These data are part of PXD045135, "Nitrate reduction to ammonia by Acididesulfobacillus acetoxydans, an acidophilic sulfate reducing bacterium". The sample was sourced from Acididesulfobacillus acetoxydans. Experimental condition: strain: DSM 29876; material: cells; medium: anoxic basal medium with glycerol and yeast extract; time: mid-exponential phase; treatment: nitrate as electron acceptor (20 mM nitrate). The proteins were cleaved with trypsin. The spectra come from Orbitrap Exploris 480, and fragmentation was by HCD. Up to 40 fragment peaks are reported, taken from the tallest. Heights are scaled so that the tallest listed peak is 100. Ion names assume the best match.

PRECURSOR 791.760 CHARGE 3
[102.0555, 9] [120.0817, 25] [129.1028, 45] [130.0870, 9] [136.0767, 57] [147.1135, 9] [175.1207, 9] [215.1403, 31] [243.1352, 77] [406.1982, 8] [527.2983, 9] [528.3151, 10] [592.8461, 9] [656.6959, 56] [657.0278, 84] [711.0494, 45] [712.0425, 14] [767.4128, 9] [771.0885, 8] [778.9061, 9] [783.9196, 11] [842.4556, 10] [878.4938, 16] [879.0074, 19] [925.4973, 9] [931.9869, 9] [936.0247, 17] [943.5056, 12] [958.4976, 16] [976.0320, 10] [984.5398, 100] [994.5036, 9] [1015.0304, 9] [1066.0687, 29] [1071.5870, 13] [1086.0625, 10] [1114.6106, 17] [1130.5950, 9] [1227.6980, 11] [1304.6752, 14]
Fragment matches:
y1 +K: 147.1135
y5: 528.3151
y10: 1114.6106
y11 +L: 1227.6980
y16^2: 878.4938
y17^2 +D: 936.0247
y18^2 +P: 984.5398
y18^3: 656.6959
y19^2 +Y: 1066.0687
y19^3: 711.0494
y20^2 +E: 1130.5950
b2 +LE: 243.1352
b3 +Y: 406.1982
y1-H2O: 129.1028
y1-NH3: 130.0870
y18-NH3^2: 976.0320
a2: 215.1403
imm(E): 102.0555
imm(Y): 136.0767
y18^3 isotope: 657.0278
First choice: LEYPDASLKELGEMLRPQVGK
Match probability: 90%
Modified residues: none; Intensity explained: 74%; Cleavages seen: 9 of 20; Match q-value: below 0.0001; Protein match: Probable cell division protein WhiA (whiA, A0A8S0W1P9); Location: 270-290; Organism: Acididesulfobacillus acetoxydans